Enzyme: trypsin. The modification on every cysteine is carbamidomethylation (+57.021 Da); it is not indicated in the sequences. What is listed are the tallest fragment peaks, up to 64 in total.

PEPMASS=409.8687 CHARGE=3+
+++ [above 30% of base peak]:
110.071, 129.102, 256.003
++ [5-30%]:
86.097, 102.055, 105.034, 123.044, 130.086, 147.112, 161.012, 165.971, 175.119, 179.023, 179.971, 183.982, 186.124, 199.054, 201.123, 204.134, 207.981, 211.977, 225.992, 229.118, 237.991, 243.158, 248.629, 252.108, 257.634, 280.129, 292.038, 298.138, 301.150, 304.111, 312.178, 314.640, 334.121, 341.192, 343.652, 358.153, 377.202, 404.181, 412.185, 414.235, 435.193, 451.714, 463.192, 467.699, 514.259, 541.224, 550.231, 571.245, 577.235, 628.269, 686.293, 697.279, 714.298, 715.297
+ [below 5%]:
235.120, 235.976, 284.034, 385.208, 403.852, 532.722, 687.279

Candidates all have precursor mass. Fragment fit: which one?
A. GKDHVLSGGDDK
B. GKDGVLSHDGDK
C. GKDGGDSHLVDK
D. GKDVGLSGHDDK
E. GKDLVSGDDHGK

E: GKDLVSGDDHGK. Ion types: b and y; matched: 3 for A, 4 for B, 3 for C, 4 for D and 11 for E.

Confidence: very high
Marked peaks: imm(L/I) 86.097, imm(H) 110.071, y1-18 129.102, y1-17 130.086, y1 147.112, b2 186.124, y2 204.134, b3 301.150, y6^2 314.640, y3 341.192, y7^2 358.153, b4 414.235, y5 571.245, y6 628.269, y7-18 697.279, y7 715.297